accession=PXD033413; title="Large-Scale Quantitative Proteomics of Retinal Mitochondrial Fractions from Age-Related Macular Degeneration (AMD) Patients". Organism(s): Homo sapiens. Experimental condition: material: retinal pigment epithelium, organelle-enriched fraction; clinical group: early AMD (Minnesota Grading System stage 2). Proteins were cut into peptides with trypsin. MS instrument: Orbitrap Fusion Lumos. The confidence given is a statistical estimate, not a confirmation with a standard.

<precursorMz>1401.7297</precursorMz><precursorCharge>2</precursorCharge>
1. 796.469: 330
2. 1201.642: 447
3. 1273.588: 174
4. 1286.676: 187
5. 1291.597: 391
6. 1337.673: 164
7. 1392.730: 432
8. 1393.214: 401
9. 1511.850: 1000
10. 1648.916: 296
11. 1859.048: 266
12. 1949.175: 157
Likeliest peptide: ESALPC(cam)QASPLHPALAYSLPQSPIVR
Match confidence: low
Observed mass: 2801.445 Da
Peaks accounted for:
* 796.469 = y7
* 1511.850 = y14
* 1648.916 = y15
* 1859.048 = y17
* 1201.642 = y22²⁺
* 1291.597 = b12
* 1273.588 = b12-H2O
* 1392.730 = precursor-H2O²⁺
* 1393.214 = precursor-NH3²⁺